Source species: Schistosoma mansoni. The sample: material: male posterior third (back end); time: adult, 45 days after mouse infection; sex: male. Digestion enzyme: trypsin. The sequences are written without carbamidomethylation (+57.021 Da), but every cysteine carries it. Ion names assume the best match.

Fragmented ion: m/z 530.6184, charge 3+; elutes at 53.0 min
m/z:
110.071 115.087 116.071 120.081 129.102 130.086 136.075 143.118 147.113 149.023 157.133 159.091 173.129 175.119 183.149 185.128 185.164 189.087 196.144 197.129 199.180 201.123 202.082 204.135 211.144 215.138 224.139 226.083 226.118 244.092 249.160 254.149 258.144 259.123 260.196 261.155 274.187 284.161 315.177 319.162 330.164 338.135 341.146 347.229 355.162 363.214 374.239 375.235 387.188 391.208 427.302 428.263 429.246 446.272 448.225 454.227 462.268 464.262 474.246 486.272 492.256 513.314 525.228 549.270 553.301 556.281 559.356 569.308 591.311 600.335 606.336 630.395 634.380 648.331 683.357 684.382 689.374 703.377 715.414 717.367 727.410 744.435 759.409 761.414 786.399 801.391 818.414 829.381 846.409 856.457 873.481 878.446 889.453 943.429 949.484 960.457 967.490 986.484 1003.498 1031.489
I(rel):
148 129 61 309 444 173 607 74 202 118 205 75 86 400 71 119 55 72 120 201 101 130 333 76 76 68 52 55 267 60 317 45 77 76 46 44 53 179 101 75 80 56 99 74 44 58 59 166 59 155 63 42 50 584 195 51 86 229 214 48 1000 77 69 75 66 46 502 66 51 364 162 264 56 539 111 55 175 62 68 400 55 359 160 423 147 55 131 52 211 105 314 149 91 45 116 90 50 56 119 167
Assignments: 136.08 immonium Y | 175.12 y1 | 274.19 y2 | 355.16 int T(+27.99)PQ | 375.24 y3 | 428.26 y4-18 | 429.25 y4-17 | 446.27 y4 | 559.36 y5 | 630.40 y6 | 717.37 b6 | 727.41 y7-17 | 744.44 y7 | 829.38 b7-17 | 846.41 b7 | 856.46 y8-17 | 873.48 y8 | 943.43 b8-17 | 960.46 b8 | 1031.49 b9
Putative IDs:
1) KAYT(+27.99)PQENALATVR 0.40
2) K(+27.99)AYTPQENALATVR 0.10